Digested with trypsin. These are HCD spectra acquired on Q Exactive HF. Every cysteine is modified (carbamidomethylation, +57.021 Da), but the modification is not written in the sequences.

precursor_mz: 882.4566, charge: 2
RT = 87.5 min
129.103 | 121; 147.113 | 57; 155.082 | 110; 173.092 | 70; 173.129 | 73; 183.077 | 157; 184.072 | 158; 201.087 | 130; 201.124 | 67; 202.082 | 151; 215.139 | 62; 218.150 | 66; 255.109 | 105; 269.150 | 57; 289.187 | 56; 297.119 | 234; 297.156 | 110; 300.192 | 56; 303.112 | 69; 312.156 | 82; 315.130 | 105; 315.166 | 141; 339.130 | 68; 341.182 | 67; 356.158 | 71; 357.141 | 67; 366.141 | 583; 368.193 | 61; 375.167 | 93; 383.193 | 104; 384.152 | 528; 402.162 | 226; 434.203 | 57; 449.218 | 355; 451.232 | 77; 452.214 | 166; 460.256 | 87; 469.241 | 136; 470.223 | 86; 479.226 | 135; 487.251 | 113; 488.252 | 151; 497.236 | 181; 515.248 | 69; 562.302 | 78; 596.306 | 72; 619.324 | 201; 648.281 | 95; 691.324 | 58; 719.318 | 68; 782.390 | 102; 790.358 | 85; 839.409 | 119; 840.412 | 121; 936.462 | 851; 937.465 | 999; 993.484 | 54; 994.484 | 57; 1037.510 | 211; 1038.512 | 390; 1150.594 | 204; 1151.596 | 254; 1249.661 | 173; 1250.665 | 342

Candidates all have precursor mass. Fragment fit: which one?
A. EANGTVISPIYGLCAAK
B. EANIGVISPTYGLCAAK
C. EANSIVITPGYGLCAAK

C, i.e. EANSIVITPGYGLCAAK. b and y ions with a match: 9 for A, 9 for B and 16 for C.

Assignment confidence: 0.99
What each peak is:
y9 M+1 937.47
y9 936.46
b4-H2O 384.15
y4 449.22
y11 M+1 1151.60
b3-H2O 297.12
b4 402.16
y10 1037.51
y11 1150.59
y6 619.32
b5-H2O 497.24
y12 1249.66
int. NS-H2O 184.07
b2-H2O 183.08
int. PGYGL 488.25
int. NS 202.08
int. NSI 315.17
b2 201.09
y8 M+1 840.41
y1-H2O 129.10
y8 839.41
a5 487.25
int. PG 155.08
int. NSI-H2O 297.16
b3 315.13
y7 782.39
int. PGYGLC 648.28
int. PGYG 375.17
y5 562.30
b6-H2O 596.31
a2 173.09
int. CAA 303.11
b5 515.25
y2-NH3 201.12
y2 218.15
int. IT 215.14
y1 147.11
int. SIV 300.19
y3 289.19